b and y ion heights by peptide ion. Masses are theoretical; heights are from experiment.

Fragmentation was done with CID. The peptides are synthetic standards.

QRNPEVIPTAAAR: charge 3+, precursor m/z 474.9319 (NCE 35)
175.1190 : 1 = y1 | 285.1670 : 6 = b2 |
293.6690 : 65 = y6^2 | 313.1562 : 4 = b5^2 |
317.1932 : 2 = y3 | 350.2110 : 15 = y7^2 |
362.6905 : 20 = b6^2 | 388.2303 : 5 = y4 |
399.2099 : 3 = b3 | 419.2325 : 100 = b7^2 |
464.2665 : 2 = y9^2 | 467.7589 : 3 = b8^2 |
489.2780 : 4 = y5 | 496.2627 : 1 = b4 |
518.2827 : 2 = b9^2 | 553.8013 : 2 = b10^2 |
569.8144 : 2 = y11^2 | 586.3307 : 75 = y6 |
589.3198 : 2 = b11^2 | 624.8384 : 2 = b12^2 |
625.3052 : 6 = b5 | 647.8649 : 2 = y12^2 |
699.4148 : 5 = y7 | 724.3737 : 16 = b6 |
798.4832 : 2 = y8 | 837.4577 : 27 = b7

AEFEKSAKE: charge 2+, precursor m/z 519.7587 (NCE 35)
201.0870 : 23 = b2 | 276.1554 : 10 = y2 |
281.6634 : 5 = y5^2 | 303.1501 : 3 = b5^2 |
346.1847 : 15 = y6^2 | 347.1925 : 12 = y3 |
348.1554 : 11 = b3 | 382.1847 : 1 = b7^2 |
419.7189 : 100 = y7^2 | 434.2245 : 13 = y4 |
446.2322 : 11 = b8^2 | 477.1980 : 14 = b4 |
484.2402 : 5 = y8^2 | 562.3195 : 23 = y5 |
605.2930 : 1 = b5 | 691.3621 : 50 = y6 |
692.3250 : 23 = b6 | 763.3621 : 12 = b7 |
838.4305 : 42 = y7 | 891.4570 : 6 = b8

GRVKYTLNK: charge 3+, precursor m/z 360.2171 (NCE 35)
131.0815 : 1 = y2^2 | 147.1128 : 11 = y1 |
157.1028 : 1 = b3^2 | 187.6235 : 3 = y3^2 |
214.1299 : 13 = b2 | 221.1503 : 6 = b4^2 |
238.1474 : 2 = y4^2 | 261.1557 : 7 = y2 |
302.6819 : 48 = b5^2 | 313.1983 : 12 = b3 |
319.6790 : 21 = y5^2 | 353.2057 : 7 = b6^2 |
374.2398 : 21 = y3 | 409.7478 : 14 = b7^2 |
433.2607 : 6 = y7^2 | 441.2932 : 59 = b4 |
466.7693 : 22 = b8^2 | 475.2875 : 100 = y4 |
604.3566 : 4 = b5 | 638.3508 : 13 = y5

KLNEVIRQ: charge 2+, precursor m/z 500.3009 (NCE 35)
242.1863 : 10 = b2 | 303.1775 : 19 = y2 |
356.2292 : 33 = b3 | 379.7114 : 43 = y6^2 |
416.2616 : 24 = y3 | 427.2664 : 62 = b7^2 |
436.2534 : 38 = y7^2 | 485.2718 : 14 = b4 |
515.3300 : 33 = y4 | 584.3402 : 5 = b5 |
644.3726 : 19 = y5 | 697.4243 : 10 = b6 |
758.4155 : 100 = y6 | 853.5254 : 10 = b7 |
871.4996 : 71 = y7

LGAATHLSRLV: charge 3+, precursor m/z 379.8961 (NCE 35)
171.1128 : 8 = b2 | 242.1499 : 1 = b3 |
276.1505 : 2 = b6^2 | 362.7269 : 4 = y6^2 |
413.2507 : 4 = y7^2 | 414.2347 : 2 = b5 |
448.7693 : 13 = y8^2 | 454.2591 : 4 = b9^2 |
474.3035 : 4 = y4 | 484.2878 : 46 = y9^2 |
510.8011 : 1 = b10^2 | 512.7985 : 100 = y10^2 |
551.2936 : 1 = b6 | 587.3875 : 3 = y5

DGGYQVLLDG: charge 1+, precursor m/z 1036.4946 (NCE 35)
516.3028 : 3 = y5 | 521.1990 : 3 = b5 |
620.2675 : 22 = b6 | 644.3614 : 3 = y6 |
733.3515 : 50 = b7 | 846.4356 : 100 = b8 |
921.4677 : 2 = y9 | 961.4625 : 80 = b9

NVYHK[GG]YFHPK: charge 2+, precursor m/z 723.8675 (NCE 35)
214.1186 : 2 = b2 | 244.1656 : 27 = y2 |
377.1819 : 7 = b3 | 381.2245 : 9 = y3 |
514.2408 : 13 = b4 | 528.2929 : 8 = y4 |
535.7802 : 37 = y7^2 | 602.2883 : 24 = b8^2 |
617.3118 : 100 = y8^2 | 650.8147 : 13 = b9^2 |
666.8460 : 32 = y9^2 | 691.3562 : 34 = y5 |
756.3787 : 13 = b5 | 919.4421 : 9 = b6 |
933.4941 : 43 = y6 | 1066.5105 : 18 = b7 |
1070.5530 : 28 = y7 | 1203.5695 : 84 = b8 |
1233.6163 : 15 = y8

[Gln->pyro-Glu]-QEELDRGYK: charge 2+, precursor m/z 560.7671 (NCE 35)
241.0819 : 19 = b2 | 262.1530 : 5 = y4^2 |
310.1761 : 4 = y2 | 319.6665 : 1 = y5^2 |
367.1976 : 12 = y3 | 370.1245 : 27 = b3 |
376.2085 : 31 = y6^2 | 377.6719 : 3 = b6^2 |
440.7298 : 19 = y7^2 | 483.2086 : 9 = b4 |
505.2511 : 4 = y8^2 | 523.2987 : 100 = y4 |
598.2355 : 7 = b5 | 638.3256 : 32 = y5 |
751.4097 : 11 = y6 | 754.3366 : 13 = b6 |
811.3581 : 21 = b7 | 880.4523 : 2 = y7 |
974.4214 : 70 = b8

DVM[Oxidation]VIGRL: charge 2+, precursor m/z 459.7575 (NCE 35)
132.1019 : 2 = y1 | 215.1026 : 13 = b2 |
229.6579 : 2 = y4^2 | 288.2030 : 6 = y2 |
345.2245 : 100 = y3 | 352.7098 : 88 = y6^2 |
362.1380 : 46 = b3 | 394.2102 : 65 = b7^2 |
402.2440 : 7 = y7^2 | 557.3770 : 28 = y5 |
574.2905 : 39 = b5 | 631.3120 : 5 = b6 |
704.4124 : 34 = y6 | 787.4131 : 21 = b7

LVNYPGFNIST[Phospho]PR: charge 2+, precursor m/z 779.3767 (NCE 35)
272.1717 : 10 = y2 | 327.2027 : 18 = b3 |
384.1760 : 1 = y6^2 | 453.1857 : 5 = y3 |
490.2660 : 19 = b4 | 534.7473 : 25 = y9^2 |
540.2178 : 8 = y4 | 587.3188 : 2 = b5 |
616.2790 : 9 = y10^2 | 644.3402 : 37 = b6 |
653.3018 : 7 = y5 | 673.3005 : 20 = y11^2 |
722.8347 : 9 = y12^2 | 767.3447 : 7 = y6 |
791.4086 : 1 = b7 | 905.4516 : 1 = b8 |
914.4131 : 2 = y7 | 971.4346 : 8 = y8 |
1018.5356 : 5 = b9 | 1068.4874 : 100 = y9 |
1105.5676 : 4 = b10 | 1231.5507 : 5 = y10 |
1345.5936 : 4 = y11

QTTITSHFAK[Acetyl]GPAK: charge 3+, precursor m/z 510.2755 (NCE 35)
230.1135 : 1 = b2 | 372.2242 : 3 = y4 |
380.7213 : 4 = y7^2 | 449.2507 : 7 = y8^2 |
492.7667 : 35 = y9^2 | 494.2484 : 1 = b9^2 |
542.3297 : 3 = y5 | 543.2905 : 100 = y10^2 |
599.8326 : 9 = y11^2 | 613.3668 : 4 = y6 |
650.3564 : 14 = y12^2 | 691.8568 : 1 = b13^2 |
700.8802 : 3 = y13^2 | 760.4352 : 3 = y7